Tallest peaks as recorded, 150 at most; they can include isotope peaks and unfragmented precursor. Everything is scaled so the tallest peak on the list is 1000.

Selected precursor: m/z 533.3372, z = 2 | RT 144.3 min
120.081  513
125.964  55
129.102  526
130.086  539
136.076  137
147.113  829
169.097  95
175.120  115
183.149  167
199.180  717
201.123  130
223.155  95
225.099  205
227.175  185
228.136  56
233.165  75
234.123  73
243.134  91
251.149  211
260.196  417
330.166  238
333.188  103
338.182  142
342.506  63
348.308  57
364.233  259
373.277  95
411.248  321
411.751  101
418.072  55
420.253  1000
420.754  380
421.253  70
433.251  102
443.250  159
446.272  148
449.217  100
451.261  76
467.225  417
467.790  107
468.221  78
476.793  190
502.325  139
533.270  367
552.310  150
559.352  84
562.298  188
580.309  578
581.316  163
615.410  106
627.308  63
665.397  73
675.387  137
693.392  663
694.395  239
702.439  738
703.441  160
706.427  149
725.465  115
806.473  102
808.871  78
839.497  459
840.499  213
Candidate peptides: {"ILHSLEILK": "99%"}
Modifications: none | Formula: C50H88N12O13 | Calculated mass: 1064.6594 Da | Protein: Glutamate carboxypeptidase, metallopeptidase (Rmet_4870, Q1LDP4) | Taxon: Cupriavidus metallidurans | Neutral mass: 1064.660 Da | Order not shown by the fragments: none
Ion assignments: 147.113 y1 | 260.196 y2 | 373.277 y3 | 502.325 y4 | 615.410 y5 | 702.439 y6 | 839.497 y7 | 420.253 y7^2+ | 476.793 y8^2+ | 227.175 b2 | 364.233 b3 | 451.261 b4 | 693.392 b6 | 806.473 b7 | 129.102 y1-18 | 130.086 y1-17 | 411.248 y7-18^2+ | 467.790 y8-18^2+ | 433.251 b4-18 | 675.387 b6-18 | 199.180 a2 | 665.397 a6 | 201.123 SL internal | 223.155 LH-28 internal | 225.099 HS internal | 243.134 LE internal | 251.149 LH internal | 330.166 SLE internal | 338.182 LHS internal | 443.250 SLEI internal | 467.225 HSLE internal | 411.751 y7-18^2+ 13C | 420.754 y7^2+ 13C | 421.253 y7^2+ 13C2 | 694.395 b6 13C | 703.441 y6 13C | 840.499 y7 13C

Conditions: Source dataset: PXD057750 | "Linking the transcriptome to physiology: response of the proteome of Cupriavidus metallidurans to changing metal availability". Organism(s): Cupriavidus metallidurans CH34. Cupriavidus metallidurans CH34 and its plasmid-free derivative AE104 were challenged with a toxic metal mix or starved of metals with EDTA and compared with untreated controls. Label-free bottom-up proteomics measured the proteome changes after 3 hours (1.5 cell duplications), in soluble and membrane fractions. Sample details: medium: Tris-buffered mineral salt medium with sodium gluconate. The digest was prepared with trypsin. Instrument = Orbitrap Exploris 480; fragmentation = HCD.